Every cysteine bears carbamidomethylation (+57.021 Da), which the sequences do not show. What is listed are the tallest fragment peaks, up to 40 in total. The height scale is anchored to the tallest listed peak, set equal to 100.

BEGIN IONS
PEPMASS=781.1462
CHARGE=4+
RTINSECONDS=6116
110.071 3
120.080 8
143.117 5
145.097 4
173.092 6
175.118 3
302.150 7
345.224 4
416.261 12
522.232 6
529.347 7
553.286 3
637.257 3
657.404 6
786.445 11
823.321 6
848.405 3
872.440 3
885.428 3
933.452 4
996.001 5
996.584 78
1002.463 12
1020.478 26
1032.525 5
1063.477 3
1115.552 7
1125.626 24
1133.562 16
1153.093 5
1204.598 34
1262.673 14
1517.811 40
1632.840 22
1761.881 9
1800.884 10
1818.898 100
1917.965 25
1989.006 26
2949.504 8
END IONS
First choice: ATFIFTHDSIAVGEDGPTHEPIEQLAGLR (99%)
Mods: none | Chemical formula: C139H213N37O45 | Error: +1.3 ppm | Cleavages seen: 18 of 28 | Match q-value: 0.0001 | Source protein: Transketolase (tkt, P66962) | Protein positions: 454-482 | Measured neutral mass: 3120.556 Da | Peptide ends: one end was not made by the enzyme | Stretches of unproven order: A1-T2, F3-D8, G16-T18, P21-I22, G27-L28
Marked peaks:
175.118 y1
345.224 y3
416.261 y4
529.347 y5
657.404 y6
786.445 y7
996.584 y9
1125.626 y10
1262.673 y11
1517.811 y14
1632.840 y15
1761.881 y16
1818.898 y17
1917.965 y18
1989.006 y19
2949.504 y27
173.092 b2
933.452 b8
1020.478 b9
1133.562 b10
1204.598 b11
872.440 y16-H2O^2+
1800.884 y17-H2O
302.150 b3-H2O
1002.463 b9-H2O
1115.552 b10-H2O
145.097 a2
110.071 immonium H
120.080 immonium F

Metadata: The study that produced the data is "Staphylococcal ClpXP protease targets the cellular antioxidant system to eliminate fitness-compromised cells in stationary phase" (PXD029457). Species sampled: Staphylococcus aureus. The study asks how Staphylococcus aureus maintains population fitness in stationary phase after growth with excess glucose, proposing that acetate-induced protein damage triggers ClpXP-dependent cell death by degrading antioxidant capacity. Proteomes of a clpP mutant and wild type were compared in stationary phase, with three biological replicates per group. Proteolytic enzyme: trypsin. The mass spectrometer used for acquisition was Orbitrap Fusion Lumos.